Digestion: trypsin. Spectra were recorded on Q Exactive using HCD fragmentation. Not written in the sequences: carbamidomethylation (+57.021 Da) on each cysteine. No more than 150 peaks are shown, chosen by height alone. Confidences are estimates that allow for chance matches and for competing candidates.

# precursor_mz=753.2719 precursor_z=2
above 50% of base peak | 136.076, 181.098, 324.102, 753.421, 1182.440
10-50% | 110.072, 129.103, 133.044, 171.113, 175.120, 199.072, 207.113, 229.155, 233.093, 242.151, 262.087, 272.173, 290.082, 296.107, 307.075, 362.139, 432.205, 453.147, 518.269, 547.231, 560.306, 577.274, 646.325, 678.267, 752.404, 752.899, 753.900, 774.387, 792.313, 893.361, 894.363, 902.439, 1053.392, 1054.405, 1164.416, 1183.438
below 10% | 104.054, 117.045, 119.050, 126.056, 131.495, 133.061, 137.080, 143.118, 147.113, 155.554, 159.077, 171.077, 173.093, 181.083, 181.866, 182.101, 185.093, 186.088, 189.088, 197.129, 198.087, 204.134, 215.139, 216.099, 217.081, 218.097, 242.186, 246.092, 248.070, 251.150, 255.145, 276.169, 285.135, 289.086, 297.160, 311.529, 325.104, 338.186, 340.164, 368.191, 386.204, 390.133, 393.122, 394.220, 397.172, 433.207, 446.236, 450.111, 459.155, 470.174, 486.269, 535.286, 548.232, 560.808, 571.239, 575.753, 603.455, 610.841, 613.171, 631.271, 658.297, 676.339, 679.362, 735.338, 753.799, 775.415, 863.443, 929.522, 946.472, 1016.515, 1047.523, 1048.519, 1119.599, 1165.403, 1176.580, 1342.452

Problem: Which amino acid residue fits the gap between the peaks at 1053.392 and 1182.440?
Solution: For a gap of 129.048, the match is glutamate (E), with residue mass 129.043.

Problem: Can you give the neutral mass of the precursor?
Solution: The expression (m/z − 1.00728) × 2 evaluates to 1504.529 Da.

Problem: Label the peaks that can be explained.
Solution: 104.05 M immonium, 133.04 C(cam) immonium, 136.08 Y immonium, 137.08 Y immonium isotope, 175.12 y1, 198.09 internal TN-H2O, 216.10 internal TN, 218.10 internal NM-CO, 246.09 internal NM, 255.15 y2-NH3, 262.09 internal CT, 272.17 y2, 290.08 internal CE, 296.11 a2, 324.10 b2, 325.10 b2 isotope, 432.21 y3, 433.21 y3 isotope, 450.11 internal CEC, 453.15 b3, 547.23 y4, 548.23 y4 isotope, 613.17 b4, 678.27 y5, 792.31 y6, 893.36 y7, 894.36 y7 isotope, 1053.39 y8, 1164.42 y9-H2O, 1165.40 y9-NH3, 1182.44 y9, 1183.44 y9 isotope, 1342.45 y10

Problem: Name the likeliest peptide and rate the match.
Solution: YCECTNMDCPR
Match probability: 0.99

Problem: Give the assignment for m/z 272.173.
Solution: m/z 272.173 is assigned as y2, that is, the last 2 residues (PR), charge 1+.

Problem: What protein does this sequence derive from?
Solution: Integrin beta (NEMVEDRAFT_v1g80868, A7RGD5), residues 527 to 537.

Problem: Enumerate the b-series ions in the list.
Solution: b2, b3 and b4.